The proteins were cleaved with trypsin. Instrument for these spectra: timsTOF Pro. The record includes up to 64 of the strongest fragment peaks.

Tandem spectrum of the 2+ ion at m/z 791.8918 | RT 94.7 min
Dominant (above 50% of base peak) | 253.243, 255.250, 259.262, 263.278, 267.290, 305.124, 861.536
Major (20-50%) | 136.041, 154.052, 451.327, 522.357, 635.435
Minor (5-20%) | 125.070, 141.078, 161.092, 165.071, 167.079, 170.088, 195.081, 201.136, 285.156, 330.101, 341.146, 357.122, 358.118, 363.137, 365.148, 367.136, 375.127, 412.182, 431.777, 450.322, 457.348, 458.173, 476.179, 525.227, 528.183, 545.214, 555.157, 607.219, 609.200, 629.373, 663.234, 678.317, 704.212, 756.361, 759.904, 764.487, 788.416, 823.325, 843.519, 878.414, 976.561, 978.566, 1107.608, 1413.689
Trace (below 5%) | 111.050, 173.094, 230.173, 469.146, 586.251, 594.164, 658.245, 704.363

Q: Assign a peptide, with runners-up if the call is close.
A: [+42.0106]-ASM[+15.9949]QMDPELAK[+304.2071] [secure, 98%]

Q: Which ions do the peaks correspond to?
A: a2 (173.09) | b4-64 (412.18) | y1 (451.33) | b4-18 (458.17) | b4 (476.18) | y2 (522.36) | b5 (607.22) | y3 (635.44) | b6-64 (658.25) | y4 (764.49) | y5-18 (843.52) | y5 (861.54) | y6 (976.56) | y7 (1107.61)

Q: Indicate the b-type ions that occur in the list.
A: b4 and b5.

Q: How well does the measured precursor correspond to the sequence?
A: The calculated m/z comes out at 791.8924, for an error of -0.8 ppm.